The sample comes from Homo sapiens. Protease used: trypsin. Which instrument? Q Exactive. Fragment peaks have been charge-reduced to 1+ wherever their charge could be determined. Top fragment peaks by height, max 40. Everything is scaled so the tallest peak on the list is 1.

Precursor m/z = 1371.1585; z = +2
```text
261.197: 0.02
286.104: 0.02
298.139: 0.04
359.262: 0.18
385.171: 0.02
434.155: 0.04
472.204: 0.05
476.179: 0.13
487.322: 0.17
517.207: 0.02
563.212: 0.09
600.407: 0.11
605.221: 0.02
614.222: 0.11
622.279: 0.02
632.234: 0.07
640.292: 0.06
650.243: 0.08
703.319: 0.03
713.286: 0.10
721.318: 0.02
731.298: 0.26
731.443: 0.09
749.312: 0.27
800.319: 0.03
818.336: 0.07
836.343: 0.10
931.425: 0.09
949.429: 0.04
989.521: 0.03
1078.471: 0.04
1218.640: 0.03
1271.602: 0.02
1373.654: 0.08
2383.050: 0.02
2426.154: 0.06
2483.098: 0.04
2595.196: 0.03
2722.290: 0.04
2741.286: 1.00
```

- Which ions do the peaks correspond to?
  - b3-H2O, 298.139
- y3, 359.262
- b4, 476.179
- y4, 487.322
- b5, 563.212
- y5, 600.407
- b6-H2O, 632.234
- b6, 650.243
- a7, 721.318
- b7-H2O, 731.298
- y6, 731.443
- b7, 749.312
- b8-H2O, 818.336
- b8, 836.343
- b9-H2O, 931.425
- b9, 949.429
- y8, 989.521
- b10, 1078.471
- y10, 1218.640
- y22, 2426.154
- b24, 2595.196
- precursor, 2741.286

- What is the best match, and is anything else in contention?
  DSIC[Carbamidomethyl]SSVSLESSAAETQEEMLQVLK
P(correct): 0.99

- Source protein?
  Golgin subfamily A member 3 (GOLGA3, Q08378), residues 388 to 412.

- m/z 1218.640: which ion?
  Ion y10 is the peak at m/z 1218.640: the last 10 residues (TQEEMLQVLK), charge 1+.